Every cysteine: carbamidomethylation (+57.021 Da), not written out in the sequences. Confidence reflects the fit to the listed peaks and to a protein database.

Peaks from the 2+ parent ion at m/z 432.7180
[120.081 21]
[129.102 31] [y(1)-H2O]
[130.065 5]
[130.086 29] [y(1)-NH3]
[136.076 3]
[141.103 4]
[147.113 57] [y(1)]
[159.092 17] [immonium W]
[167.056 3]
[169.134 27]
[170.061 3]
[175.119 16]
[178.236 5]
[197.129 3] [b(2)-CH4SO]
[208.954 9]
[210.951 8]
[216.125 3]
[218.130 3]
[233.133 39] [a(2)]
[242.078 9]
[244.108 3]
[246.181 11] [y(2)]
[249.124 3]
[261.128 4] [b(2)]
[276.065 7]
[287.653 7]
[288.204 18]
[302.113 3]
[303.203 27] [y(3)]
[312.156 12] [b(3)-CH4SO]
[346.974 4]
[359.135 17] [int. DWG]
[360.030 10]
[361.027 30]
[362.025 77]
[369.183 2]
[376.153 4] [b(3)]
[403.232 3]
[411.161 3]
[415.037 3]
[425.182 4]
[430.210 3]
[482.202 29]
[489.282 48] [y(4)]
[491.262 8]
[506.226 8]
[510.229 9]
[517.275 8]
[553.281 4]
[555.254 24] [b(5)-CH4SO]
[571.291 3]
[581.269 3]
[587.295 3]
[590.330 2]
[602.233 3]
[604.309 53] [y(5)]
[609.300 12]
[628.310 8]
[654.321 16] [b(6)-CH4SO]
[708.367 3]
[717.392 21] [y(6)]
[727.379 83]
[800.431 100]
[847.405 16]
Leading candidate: M[+15.9949]LDWGVK
P(correct): 0.99
Modifications: oxidation on M1; Theoretical neutral mass: 863.4211 Da; Error: +0.4 ppm; Intensity explained: 41%; Precursor neutral mass: 863.421 Da

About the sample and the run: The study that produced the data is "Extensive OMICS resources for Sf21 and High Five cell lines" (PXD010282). Species listed for the study: Spodoptera frugiperda and Trichoplusia ni. Protease used: trypsin. Where isotope peaks gave a fragment's charge, it was converted to its singly charged m/z.